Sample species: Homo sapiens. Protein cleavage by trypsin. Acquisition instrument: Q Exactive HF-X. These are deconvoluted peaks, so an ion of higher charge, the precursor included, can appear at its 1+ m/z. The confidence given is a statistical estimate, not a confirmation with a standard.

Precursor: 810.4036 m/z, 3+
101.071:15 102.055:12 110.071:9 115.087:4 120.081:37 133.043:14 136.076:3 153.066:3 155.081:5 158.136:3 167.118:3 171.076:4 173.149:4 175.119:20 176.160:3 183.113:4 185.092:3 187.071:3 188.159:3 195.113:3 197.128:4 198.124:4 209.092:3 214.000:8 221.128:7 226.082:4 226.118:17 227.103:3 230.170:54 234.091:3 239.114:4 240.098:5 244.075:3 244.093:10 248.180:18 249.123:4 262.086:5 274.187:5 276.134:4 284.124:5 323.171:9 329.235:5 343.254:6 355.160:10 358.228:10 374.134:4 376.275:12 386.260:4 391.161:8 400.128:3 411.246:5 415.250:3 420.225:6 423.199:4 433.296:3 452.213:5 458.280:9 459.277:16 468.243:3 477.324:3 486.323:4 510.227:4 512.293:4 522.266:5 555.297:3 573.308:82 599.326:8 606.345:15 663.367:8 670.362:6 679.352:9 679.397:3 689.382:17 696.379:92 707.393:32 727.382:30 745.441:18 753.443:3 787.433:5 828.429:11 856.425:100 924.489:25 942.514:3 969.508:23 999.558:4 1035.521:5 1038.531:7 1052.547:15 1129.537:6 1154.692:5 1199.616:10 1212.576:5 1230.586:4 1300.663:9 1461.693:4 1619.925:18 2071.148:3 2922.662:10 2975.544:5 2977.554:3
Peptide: (+229.16)-LDDPGEIC(+57.02)TFQDIPSTHVR, very strong, 99%
Intensity explained: 66%; Cleavages seen: 17 of 18; Protein: Mucin-6 (MUC6, Q6W4X9); Organism: Homo sapiens; Neutral mass: 2428.189 Da; Stretches of unproven order: D12-I13
Fragment matches: 175.119 is y1; 274.187 is y2; 411.246 is y3; 512.293 is y4; 599.326 is y5; 696.379 is y6; 924.489 is y8; 1052.547 is y9; 1199.616 is y10; 1300.663 is y11; 343.254 is b1; 458.280 is b2; 573.308 is b3; 670.362 is b4; 727.382 is b5; 856.425 is b6; 969.508 is b7; 1129.537 is b8; 1230.586 is b9; 679.352 is y6-NH3; 1035.521 is y9-NH3; 555.297 is b3-H2O; 1212.576 is b9-H2O; 828.429 is a6; 155.081 is internal PG; 185.092 is internal PS; 187.071 is internal GE; 221.128 is internal TF-CO; 234.091 is internal C(+57.02)T-CO; 239.114 is internal TH; 244.075 is internal C(+57.02)T-H2O; 244.093 is internal QD; 249.123 is internal TF; 262.086 is internal C(+57.02)T; 276.134 is internal FQ; 284.124 is internal PGE; 391.161 is internal FQD; 423.199 is internal PSTH; 522.266 is internal PSTHV; 101.071 is Imm-Q; 102.055 is Imm-E; 110.071 is Imm-H; 120.081 is Imm-F; 133.043 is Imm-C(cam); 230.170 is cleaved tag